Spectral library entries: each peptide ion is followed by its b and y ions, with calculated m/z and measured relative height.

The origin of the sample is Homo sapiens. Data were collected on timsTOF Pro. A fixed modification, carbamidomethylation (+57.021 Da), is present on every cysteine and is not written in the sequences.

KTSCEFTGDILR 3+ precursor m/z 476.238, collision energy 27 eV
288.203 | 34 "y2"; 317.182 | 51 "b3"; 401.287 | 57 "y3"; 427.689 | 100 "b7++"; 477.213 | 69 "b4";
516.314 | 42 "y4"; 573.336 | 69 "y5"; 606.255 | 39 "b5"; 674.383 | 71 "y6"; 821.452 | 40 "y7";
854.371 | 25 "b7"

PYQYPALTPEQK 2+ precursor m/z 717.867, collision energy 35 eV
261.123 | 25 "b2"; 275.171 | 14 "y2"; 389.182 | 80 "b3"; 404.214 | 14 "y3"; 501.267 | 57 "y4";
552.245 | 32 "b4"; 602.314 | 30 "y5"; 649.298 | 14 "b5"; 715.398 | 12 "y6"; 720.335 | 17 "b6";
786.436 | 11 "y7"; 833.419 | 6 "b7"; 883.488 | 100 "y8"; 934.467 | 21 "b8"; 1046.552 | 24 "y9";
1160.562 | 14 "b10"; 1174.610 | 10 "y10"; 1337.674 | 5 "y11"

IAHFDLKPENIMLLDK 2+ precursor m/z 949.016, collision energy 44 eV
262.140 | 49 "y2"; 322.187 | 82 "b3"; 375.224 | 100 "y3"; 469.256 | 64 "b4"; 488.308 | 81 "y4";
584.283 | 19 "b5"; 619.348 | 26 "y5"; 697.367 | 52 "b6"; 825.462 | 65 "b7"; 1072.571 | 33 "y9";
1200.666 | 62 "y10"; 1278.684 | 65 "b11"; 1313.750 | 61 "y11"; 1428.777 | 62 "y12"

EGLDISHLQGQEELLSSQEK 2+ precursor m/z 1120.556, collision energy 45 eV
491.246 | 84 "y4"; 615.298 | 80 "b6"; 752.357 | 26 "b7"; 804.446 | 100 "y7"; 865.441 | 66 "b8";
993.500 | 38 "b9"

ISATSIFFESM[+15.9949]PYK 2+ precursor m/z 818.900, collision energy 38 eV
373.208 | 52 "b4"; 407.229 | 78 "y3"; 460.240 | 27 "b5"; 554.264 | 63 "y4"; 573.324 | 100 "b6";
720.393 | 62 "b7"; 917.407 | 23 "y7"; 1064.476 | 59 "y8"; 1177.560 | 21 "y9"; 1365.640 | 52 "y11"

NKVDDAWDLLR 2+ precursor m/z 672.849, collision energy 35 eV
288.203 | 62 "y2"; 342.214 | 43 "b3"; 401.287 | 68 "y3"; 516.314 | 28 "y4"; 702.393 | 64 "y5";
773.430 | 32 "y6"; 829.384 | 59 "b7"; 888.457 | 60 "y7"; 1003.484 | 25 "y8"; 1102.553 | 100 "y9"

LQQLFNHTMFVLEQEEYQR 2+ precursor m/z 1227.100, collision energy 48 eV
242.150 | 92 "b2"; 370.208 | 100 "b3"; 466.241 | 87 "y3"; 483.293 | 58 "b4"; 595.283 | 40 "y4";
724.326 | 79 "y5"; 744.404 | 54 "b6"; 852.385 | 23 "y6"; 1094.511 | 75 "y8"; 1113.551 | 71 "b9";
1193.580 | 90 "y9"; 1260.619 | 59 "b10"; 1340.648 | 81 "y10"; 1471.689 | 98 "y11"

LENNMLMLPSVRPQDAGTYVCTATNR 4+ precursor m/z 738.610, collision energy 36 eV
390.210 | 53 "y3"; 411.200 | 61 "y7++"; 461.247 | 100 "y4"; 543.256 | 45 "y9++"; 562.294 | 34 "y5";
602.260 | 20 "b5"; 715.344 | 34 "b6"; 722.325 | 32 "y6"; 821.393 | 72 "y7"; 846.385 | 31 "b7";
959.469 | 10 "b8"; 984.487 | 58 "b18++"; 996.981 | 24 "y18++"

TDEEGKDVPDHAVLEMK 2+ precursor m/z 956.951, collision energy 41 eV
278.153 | 100 "y2"; 520.280 | 60 "y4"; 619.348 | 71 "y5"; 775.310 | 39 "b7"; 827.444 | 36 "y7";
874.379 | 63 "b8"; 1039.524 | 32 "y9"; 1223.517 | 43 "b11"; 1253.620 | 76 "y11"

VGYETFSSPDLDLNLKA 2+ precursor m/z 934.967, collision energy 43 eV
320.160 | 49 "b3"; 331.234 | 54 "y3"; 445.277 | 36 "y4"; 449.203 | 37 "b4"; 550.251 | 45 "b5";
558.361 | 37 "y5"; 784.351 | 57 "b7"; 871.383 | 55 "b8"; 901.499 | 56 "y8"; 998.552 | 100 "y9";
1085.584 | 32 "y10"; 1172.616 | 32 "y11"; 1319.684 | 39 "y12"; 1420.732 | 41 "y13"; 1549.774 | 34 "y14"

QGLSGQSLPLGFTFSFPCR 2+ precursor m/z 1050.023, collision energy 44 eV
299.171 | 74 "b3"; 432.202 | 82 "y3"; 579.271 | 55 "y4"; 658.315 | 53 "b7"; 666.303 | 85 "y5";
771.400 | 100 "b8"; 813.371 | 89 "y6"; 914.419 | 76 "y7"; 1118.509 | 66 "y9"; 1328.646 | 62 "y11";
1441.730 | 10 "y12"

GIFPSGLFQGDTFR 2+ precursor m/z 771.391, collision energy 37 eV
322.187 | 61 "y2"; 502.266 | 55 "b5"; 538.262 | 48 "y4"; 559.287 | 57 "b6"; 595.283 | 38 "y5";
723.342 | 100 "y6"; 819.440 | 43 "b8"; 870.410 | 33 "y7"; 947.499 | 31 "b9"; 983.495 | 6 "y8";
1040.516 | 36 "y9"; 1127.548 | 48 "y10"; 1224.601 | 50 "y11"

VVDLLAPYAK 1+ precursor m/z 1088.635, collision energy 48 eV
427.255 | 43 "b4"; 478.266 | 100 "y4"; 549.303 | 47 "y5"; 662.387 | 39 "y6"; 775.471 | 32 "y7";
890.498 | 24 "y8"; 942.529 | 20 "b9"

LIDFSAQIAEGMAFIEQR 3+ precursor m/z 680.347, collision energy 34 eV
432.220 | 62 "y3"; 489.271 | 100 "b4"; 545.304 | 49 "y4"; 576.303 | 49 "b5"; 692.373 | 38 "y5";
763.410 | 62 "y6"; 775.398 | 21 "b7"; 888.483 | 40 "b8"; 894.450 | 29 "y7"; 951.472 | 13 "y8";
959.520 | 47 "b9"; 1080.514 | 36 "y9"; 1088.562 | 33 "b10"; 1145.584 | 30 "b11"; 1151.551 | 24 "y10";
1392.694 | 16 "y12"